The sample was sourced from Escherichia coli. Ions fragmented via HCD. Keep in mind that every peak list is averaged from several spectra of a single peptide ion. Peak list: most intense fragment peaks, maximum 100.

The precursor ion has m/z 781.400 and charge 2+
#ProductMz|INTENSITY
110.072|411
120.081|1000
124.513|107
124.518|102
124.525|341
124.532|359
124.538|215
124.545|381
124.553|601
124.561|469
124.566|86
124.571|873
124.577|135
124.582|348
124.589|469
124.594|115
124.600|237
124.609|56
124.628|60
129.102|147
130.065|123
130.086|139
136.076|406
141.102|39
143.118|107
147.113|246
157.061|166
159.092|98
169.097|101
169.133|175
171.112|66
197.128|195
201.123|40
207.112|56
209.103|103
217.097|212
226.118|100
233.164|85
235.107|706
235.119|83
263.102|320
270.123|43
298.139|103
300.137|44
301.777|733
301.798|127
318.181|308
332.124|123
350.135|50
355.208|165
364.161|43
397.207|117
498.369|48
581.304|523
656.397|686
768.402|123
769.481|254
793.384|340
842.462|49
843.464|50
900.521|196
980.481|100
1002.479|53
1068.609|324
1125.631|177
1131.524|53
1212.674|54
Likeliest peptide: N(deam)FSSGPAMLPAEVLK
Posterior probability: 99%
Mods: deamidation on N1 | Calculated mass: 1560.7858 Da | Share of listed intensity explained: 35% | From protein: Phosphoserine aminotransferase (serC, P23721) | Residues: 6-20 | Species: Escherichia coli
Annotated peaks:
imm F 120.081
y(1)-H2O 129.102
y(1)-NH3 130.086
y(1) 147.113
int. GPA 226.118
a(2) 235.107
b(2) 263.102
int. PAE 298.139
int. PAM 300.137
b(3)-H2O 332.124
b(3) 350.135
int. PAEV 397.207
int. PAMLPA 581.304
y(6) 656.397
y(7) 769.481
y(8) 900.521
y(10) 1068.609
y(11) 1125.631
y(12) 1212.674